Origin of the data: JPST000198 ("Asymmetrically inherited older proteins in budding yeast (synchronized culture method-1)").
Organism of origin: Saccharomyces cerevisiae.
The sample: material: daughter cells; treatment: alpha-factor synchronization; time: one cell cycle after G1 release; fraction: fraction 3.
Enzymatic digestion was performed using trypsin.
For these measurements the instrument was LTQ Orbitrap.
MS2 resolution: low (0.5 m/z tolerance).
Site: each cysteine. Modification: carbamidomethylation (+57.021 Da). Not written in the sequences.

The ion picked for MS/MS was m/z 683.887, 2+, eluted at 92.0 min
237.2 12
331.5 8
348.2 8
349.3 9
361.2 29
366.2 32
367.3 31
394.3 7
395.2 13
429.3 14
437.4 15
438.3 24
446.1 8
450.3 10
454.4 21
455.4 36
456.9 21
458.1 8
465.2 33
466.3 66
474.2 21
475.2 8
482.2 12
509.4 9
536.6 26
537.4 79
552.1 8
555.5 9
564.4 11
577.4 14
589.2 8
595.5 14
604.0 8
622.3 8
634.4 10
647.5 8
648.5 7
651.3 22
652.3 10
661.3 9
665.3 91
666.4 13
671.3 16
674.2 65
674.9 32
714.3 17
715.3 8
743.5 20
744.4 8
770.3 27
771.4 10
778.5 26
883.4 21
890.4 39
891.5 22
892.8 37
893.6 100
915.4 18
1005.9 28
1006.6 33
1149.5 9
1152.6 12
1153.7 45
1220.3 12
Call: VNFIDVDNLIAK[Label:13C(6)] 0.99
PTMs: a heavy SILAC label on K12
Bond coverage: 7 of 11
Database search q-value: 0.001
Observed mass: 1365.759 Da
Fragment ions: 361.2 b3; 450.3 y4; 474.2 b4; 475.2 b4 iso1; 564.4 y5; 577.4 y10^2+; 589.2 b5; 634.4 y11^2+; 671.3 b6-17; 674.9 prec-18^2+; 778.5 y7; 893.6 y8; 1006.6 y9; 1153.7 y10